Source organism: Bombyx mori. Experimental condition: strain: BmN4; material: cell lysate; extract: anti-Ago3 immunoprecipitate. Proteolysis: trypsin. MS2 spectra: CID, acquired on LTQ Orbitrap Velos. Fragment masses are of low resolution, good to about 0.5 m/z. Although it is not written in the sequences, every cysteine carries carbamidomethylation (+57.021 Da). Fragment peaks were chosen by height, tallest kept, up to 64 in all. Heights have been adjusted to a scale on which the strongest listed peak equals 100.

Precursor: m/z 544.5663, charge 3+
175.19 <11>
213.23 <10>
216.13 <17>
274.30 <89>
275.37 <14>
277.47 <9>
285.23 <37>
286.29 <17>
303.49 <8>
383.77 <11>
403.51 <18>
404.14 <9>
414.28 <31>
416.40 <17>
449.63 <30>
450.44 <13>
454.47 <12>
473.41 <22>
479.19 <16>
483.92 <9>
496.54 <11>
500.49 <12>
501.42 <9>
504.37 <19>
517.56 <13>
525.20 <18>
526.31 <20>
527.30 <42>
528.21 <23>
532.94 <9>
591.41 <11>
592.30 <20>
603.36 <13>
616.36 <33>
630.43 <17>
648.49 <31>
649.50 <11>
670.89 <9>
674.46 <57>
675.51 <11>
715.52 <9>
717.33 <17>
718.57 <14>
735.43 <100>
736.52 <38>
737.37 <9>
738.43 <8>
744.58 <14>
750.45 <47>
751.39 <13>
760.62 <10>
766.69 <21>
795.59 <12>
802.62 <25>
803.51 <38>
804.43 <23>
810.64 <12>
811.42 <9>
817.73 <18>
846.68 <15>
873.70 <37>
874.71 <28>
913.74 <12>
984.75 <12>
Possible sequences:
1) MREEGFM[Oxidation]SGSDDVR, 70%
2) M[Oxidation]REEGFMSGSDDVR, 25%
The site of the modification is ambiguous.
Precursor neutral mass: 1630.677 Da
Matched peaks (first sequence):
175.19	y1
274.30	y2
449.63	b7 2+
483.92	b8-H2O 2+
504.37	y4
591.41	y5
603.36	b5
630.43	y6-H2O
648.49	y6
649.50	y6 isotope
670.89	b12-H2O 2+
735.43	y7
736.52	y7 isotope
750.45	b6
751.39	b6 isotope